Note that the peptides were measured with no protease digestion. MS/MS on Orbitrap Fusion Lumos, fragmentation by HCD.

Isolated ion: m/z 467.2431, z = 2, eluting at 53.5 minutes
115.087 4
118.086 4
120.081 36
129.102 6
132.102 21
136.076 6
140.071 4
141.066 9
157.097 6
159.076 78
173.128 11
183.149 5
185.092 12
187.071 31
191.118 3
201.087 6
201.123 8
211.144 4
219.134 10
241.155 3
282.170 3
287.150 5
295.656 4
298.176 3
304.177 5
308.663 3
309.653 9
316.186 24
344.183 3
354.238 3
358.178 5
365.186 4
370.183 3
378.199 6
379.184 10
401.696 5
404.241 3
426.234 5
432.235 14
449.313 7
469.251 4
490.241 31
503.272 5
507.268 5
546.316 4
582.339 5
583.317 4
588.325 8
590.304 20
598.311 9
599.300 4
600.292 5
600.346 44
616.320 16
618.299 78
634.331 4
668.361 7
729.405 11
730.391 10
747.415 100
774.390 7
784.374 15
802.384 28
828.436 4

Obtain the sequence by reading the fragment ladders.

Neutral precursor mass: 932.472 Da, from m/z 467.2431 at charge 2+.

y ladder, starting at 19.018 for water plus a proton, read from the C-terminus:
y1 132.102: +113.084 = L/I
y2 219.134: +87.032 = S
y3 316.186: +97.052 = P
y5 600.346: +284.160 = a gap consistent with Q + R
y6 747.415: +147.069 = F
From the final y ion to the whole peptide (MH+): 186.06 = a gap consistent with W, or A + D, or E + G

The b-ion series, read from the N-terminus, with a start of 1.007 (one proton):
b(n) 187.071: +186.064 = a gap consistent with W, or A + D, or E + G
b(n) 490.241: +303.170 = a gap consistent with F + R
b(n) 618.299: +128.058 = Q
b(n) 802.384: +184.085 = a gap consistent with P + S
Whole peptide (MH+, less water) minus the last b ion: 113.08 = L/I

The complement of y 600.346 lies 156.10 from b 490.241: R

Partial sequence: [186.064]FRQPSL. Mass does not tell L from I, so L stands for either.

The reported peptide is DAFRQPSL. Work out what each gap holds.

186.064: DA, 186.064 by calculation
Whole peptide: calculated 932.472 Da, measured 932.472.

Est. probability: 99%
Interpreted peaks: 132.10 = y1, 219.13 = y2, 316.19 = y3, 600.35 = y5, 747.42 = y6, 187.07 = b2, 490.24 = b4, 618.30 = b5, 309.65 = b5++, 358.18 = b6++, 802.38 = b7, 401.70 = b7++, 201.12 = y2-H2O, 298.18 = y3-H2O, 426.23 = y4-H2O, 582.34 = y5-H2O, 583.32 = y5-NH3, 729.41 = y6-H2O, 730.39 = y6-NH3, 600.29 = b5-H2O, 784.37 = b7-H2O, 159.08 = a2, 590.30 = a5, 774.39 = a7, 157.10 = internal PS-CO, 185.09 = internal PS, 304.18 = internal FR, 432.24 = internal FRQ, 469.25 = internal RQPS, 503.27 = internal AFRQ, 120.08 = imm(F)